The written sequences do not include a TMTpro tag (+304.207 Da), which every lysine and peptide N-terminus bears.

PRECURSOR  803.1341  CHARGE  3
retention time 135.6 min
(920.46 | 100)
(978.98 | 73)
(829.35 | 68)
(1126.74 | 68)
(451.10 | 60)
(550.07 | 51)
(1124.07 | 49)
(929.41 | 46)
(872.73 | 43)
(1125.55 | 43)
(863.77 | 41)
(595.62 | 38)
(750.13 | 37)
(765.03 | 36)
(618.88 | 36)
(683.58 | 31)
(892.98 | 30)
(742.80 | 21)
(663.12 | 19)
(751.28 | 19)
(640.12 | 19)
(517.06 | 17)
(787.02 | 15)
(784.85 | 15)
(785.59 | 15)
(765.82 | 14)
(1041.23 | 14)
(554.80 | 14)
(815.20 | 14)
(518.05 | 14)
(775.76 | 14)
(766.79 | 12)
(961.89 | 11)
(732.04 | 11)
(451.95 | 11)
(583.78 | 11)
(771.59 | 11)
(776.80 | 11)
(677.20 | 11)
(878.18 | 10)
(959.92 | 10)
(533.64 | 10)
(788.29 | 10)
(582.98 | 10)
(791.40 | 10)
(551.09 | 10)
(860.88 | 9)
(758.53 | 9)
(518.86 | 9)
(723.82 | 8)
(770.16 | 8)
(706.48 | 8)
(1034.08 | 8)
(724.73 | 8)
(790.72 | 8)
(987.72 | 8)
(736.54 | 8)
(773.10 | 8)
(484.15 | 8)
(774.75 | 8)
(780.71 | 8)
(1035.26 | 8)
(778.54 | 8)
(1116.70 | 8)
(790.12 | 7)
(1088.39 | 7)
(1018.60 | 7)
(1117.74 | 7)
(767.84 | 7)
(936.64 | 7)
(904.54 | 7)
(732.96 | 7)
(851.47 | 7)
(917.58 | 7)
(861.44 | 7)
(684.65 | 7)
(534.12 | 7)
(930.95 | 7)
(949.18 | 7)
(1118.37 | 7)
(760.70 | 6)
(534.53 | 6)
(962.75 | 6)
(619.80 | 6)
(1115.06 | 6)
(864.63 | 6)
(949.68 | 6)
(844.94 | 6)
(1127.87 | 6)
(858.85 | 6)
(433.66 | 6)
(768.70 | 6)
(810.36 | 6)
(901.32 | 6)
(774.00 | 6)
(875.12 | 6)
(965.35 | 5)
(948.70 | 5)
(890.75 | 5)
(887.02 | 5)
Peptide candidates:
1. EKIEEEYQSLVK (0.99)
Formula: C90[13C]21H182N18[15N]6O33
Calculated mass: 2406.3828 Da
Precursor error: -1.0 ppm
Matched intensity: 41%
Backbone bonds with an ion: 9 of 11
Neutral mass: 2406.380 Da
Stretches of unproven order: I3-E4
Fragment ions: 920.46 = b10-H2O 2+, 978.98 = b11 2+, 829.35 = b8 2+, 451.10 = y1, 550.07 = y2, 929.41 = b10 2+, 872.73 = b9 2+, 750.13 = y4, 765.03 = b7 2+, 683.58 = b6 2+, 663.12 = y3, 751.28 = y4 M+1, 1041.23 = y6, 554.80 = b4 2+, 451.95 = y1 M+1, 771.59 = y10 2+, 878.18 = y5, 551.09 = y2 M+1, 987.72 = y11 2+

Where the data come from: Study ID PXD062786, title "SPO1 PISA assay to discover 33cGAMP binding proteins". Organism: Bacillus phage SPO1. Experimental condition: material: phage-infected cell lysate; extract: soluble protein after heat treatment (PISA); multiplexed conditions: buffer control, 3′3′-cGAMP 200 µM, 3′3′-cGG 200 µM; heat gradient 48–58 °C. Digest: trypsin. Fragmentation: CID; instrument: Orbitrap Eclipse. Fragment masses are of low resolution, good to about 0.5 m/z.